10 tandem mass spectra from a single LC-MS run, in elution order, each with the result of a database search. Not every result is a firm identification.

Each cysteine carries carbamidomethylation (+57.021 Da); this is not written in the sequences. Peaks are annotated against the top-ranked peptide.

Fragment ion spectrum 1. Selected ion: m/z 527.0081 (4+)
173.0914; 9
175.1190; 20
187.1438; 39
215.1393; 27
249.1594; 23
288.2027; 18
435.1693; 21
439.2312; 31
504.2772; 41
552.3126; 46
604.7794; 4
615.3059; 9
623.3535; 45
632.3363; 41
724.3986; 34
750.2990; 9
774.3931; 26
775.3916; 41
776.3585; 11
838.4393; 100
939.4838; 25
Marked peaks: y1 +R at 175.12, y2 +L at 288.20, y4 +SE at 504.28, y5 +Q at 632.34, y5-NH3 at 615.31, a2 at 173.09
Call: AEGNHNKETLNYTQSELR picked at isotope +1
Conf.: fairly high
Calculated monoisotopic mass: 2102.9981 Da

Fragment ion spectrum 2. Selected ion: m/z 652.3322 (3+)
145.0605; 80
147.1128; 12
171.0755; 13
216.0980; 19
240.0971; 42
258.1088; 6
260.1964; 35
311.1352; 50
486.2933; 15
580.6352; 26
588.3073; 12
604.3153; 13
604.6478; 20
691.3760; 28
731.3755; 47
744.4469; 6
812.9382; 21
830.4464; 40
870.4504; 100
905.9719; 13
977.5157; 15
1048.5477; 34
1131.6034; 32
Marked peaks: y1 +K at 147.11, y2 +L at 260.20, y10 at 1131.60, y12++ +HI at 691.38, y15++ +GSV at 812.94, y16++ +N(+0.98) at 870.45, y16+++ at 580.64, y17++ +A at 905.97, y17+++ at 604.32, b2 +SG at 145.06, b3 +A at 216.10, y17+++ 13C at 604.65
Call: SGAN(+0.98)GSVHIGDDSIRVELK
Conf.: fairly high
Calculated monoisotopic mass: 1953.9756 Da

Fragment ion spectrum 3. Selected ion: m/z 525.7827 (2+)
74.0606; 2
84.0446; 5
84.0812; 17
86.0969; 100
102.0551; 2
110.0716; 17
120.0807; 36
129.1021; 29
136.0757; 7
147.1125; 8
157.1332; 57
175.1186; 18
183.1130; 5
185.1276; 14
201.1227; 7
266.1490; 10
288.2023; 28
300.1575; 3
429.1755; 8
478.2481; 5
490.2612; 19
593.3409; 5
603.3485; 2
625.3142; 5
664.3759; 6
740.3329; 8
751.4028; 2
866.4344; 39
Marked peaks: y1 +R at 175.12, y2 +L at 288.20, y5 +ASF at 593.34, y6 +A at 664.38, y7 +S at 751.40, y8 +N(+0.98) at 866.43, y9++ +L at 490.26, b2 +AL at 185.13, b3 +N(+0.98) at 300.16, a2 at 157.13, imm(L/I) at 86.10, imm(F) at 120.08
Call: ALN(+0.98)SAASFLR
Conf.: high
Calculated monoisotopic mass: 1049.5506 Da

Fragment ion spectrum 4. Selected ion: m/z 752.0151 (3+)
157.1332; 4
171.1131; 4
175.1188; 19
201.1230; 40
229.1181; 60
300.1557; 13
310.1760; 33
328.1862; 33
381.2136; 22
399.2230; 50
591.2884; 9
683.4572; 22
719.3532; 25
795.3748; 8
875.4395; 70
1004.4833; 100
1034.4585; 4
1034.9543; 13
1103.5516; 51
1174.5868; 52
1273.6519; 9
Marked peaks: y1 +R at 175.12, y6 at 683.46, y14++ at 795.37, y18++ at 1034.46, b3 +IAD at 300.16, a2 at 157.13, y18++ 13C at 1034.95
Call: IADESFGWCDDSGEPIGLKR picked at isotope +2
Conf.: fairly high
Calculated monoisotopic mass: 2251.0215 Da

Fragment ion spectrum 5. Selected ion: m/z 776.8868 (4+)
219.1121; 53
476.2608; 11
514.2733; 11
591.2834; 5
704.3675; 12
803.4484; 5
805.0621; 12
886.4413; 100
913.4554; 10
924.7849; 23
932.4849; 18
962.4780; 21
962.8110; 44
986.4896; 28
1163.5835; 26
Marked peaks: y4 at 514.27, y16++ at 986.49, y19++ +PEK at 1163.58, y20+++ +S at 805.06, y22+++ +PF at 886.44, y23+++ +D at 924.78, y24+++ +L at 962.48, b2 +AF at 219.11, y24+++ 13C at 962.81
Call: AFLDPFSPEKPEETRFWQGVLDTTHR picked at isotope +1
Conf.: fairly high
Calculated monoisotopic mass: 3102.5199 Da

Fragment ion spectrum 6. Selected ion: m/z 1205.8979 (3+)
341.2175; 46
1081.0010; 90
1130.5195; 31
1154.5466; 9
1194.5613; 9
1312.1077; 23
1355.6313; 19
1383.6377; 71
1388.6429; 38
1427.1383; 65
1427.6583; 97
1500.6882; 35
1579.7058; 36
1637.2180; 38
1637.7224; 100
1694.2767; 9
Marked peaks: y11 at 1154.55, y13 +SF at 1388.64, y21++ at 1081.00, y22++ +V at 1130.52, y23++ +Q at 1194.56, y27++ at 1383.64, y28++ +S at 1427.14, y29++ +F at 1500.69, y31++ +GT at 1579.71, y32++ +D at 1637.22, b3 +NLL at 341.22, y32++ 13C at 1637.72
Call: NLLDGTFSGSSFQVGANSNESISFGMKDVSATSMK picked at isotope +2
Conf.: medium
Alternatives: NLLDGTFSGSSFQVGANSNESISFGMKDVSATAM(+15.99)K picked at isotope +2 [very low]
Another sequence also explains some of the peaks.

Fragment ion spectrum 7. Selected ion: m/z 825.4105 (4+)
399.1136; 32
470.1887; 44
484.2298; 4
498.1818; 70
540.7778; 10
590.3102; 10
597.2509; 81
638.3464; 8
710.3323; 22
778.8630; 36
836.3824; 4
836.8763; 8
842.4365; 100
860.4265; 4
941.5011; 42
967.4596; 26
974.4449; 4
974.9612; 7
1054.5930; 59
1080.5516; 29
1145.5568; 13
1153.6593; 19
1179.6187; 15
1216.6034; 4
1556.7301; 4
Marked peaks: y7 at 860.43, y10 +GEV at 1145.56, y11 +A at 1216.60, y14 +PDQ at 1556.73, y14++ at 778.86, y15++ +D at 836.38, y17++ +YL at 974.44, b8 at 967.46, b8++ at 484.23, b9 +I at 1080.55, b9++ at 540.78, b10 +V at 1179.62, b10++ at 590.31
Call: YEHPQIQAIVVAYLDPDQAGEVLSNFDHK picked at isotope +2
Conf.: fairly high
Calculated monoisotopic mass: 3295.6150 Da

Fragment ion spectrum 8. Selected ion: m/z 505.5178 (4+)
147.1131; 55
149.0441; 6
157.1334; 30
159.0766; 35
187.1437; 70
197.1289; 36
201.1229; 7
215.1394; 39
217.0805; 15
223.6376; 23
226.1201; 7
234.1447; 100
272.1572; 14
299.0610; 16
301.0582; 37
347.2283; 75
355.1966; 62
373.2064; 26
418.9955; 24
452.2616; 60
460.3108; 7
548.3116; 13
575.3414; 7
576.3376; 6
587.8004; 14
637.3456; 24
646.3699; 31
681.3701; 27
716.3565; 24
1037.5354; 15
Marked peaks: y1 +K at 147.11, y2 +S at 234.14, y3 +L at 347.23, y4 +L at 460.31, y5 +D at 575.34, y6 +A at 646.37, y9 +DYL at 1037.54, y10++ +H at 587.80, y13++ +DAA at 716.36, b2 +SA at 159.08, b3 +I at 272.16, b4 +T at 373.21, b4-H2O at 355.20, internal-IT-CO at 187.14, internal-IT-H2O at 197.13, internal-LS at 201.12, internal-IT at 215.14, internal-TD at 217.08
Call: SAITITDAAHDYLADLLSK picked at isotope +1
Conf.: high
Calculated monoisotopic mass: 2017.0368 Da

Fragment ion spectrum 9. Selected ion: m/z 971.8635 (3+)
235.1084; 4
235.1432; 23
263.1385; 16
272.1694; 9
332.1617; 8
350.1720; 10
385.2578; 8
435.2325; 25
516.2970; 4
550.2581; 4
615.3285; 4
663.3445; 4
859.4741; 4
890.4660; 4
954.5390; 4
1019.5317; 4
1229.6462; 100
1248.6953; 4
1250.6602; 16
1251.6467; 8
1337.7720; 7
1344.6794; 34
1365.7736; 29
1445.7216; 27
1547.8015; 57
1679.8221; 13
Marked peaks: none
Call: not identified

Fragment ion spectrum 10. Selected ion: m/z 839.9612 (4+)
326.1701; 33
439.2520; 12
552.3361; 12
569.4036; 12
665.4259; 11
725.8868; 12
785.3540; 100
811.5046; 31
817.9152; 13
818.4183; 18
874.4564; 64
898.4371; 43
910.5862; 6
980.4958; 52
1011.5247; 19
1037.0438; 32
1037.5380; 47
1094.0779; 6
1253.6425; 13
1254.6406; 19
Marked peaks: y5 at 569.40, y8 +NGA at 811.50, y9 +V at 910.59, b16++ at 817.92, b17++ +I at 874.46, b19++ +PD at 980.50, b20++ +L at 1037.04, internal-DIP at 326.17, b16++ 13C at 818.42, b20++ 13C at 1037.54
Call: RGIGLPITGFAHSPDDIPDLIQMVNGAPLVIK picked at isotope +2
Conf.: low

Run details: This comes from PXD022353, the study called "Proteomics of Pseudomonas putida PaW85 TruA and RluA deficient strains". This one is from Pseudomonas putida KT2440. Enzymatic digestion was performed using trypsin. Instrument: LTQ Orbitrap XL.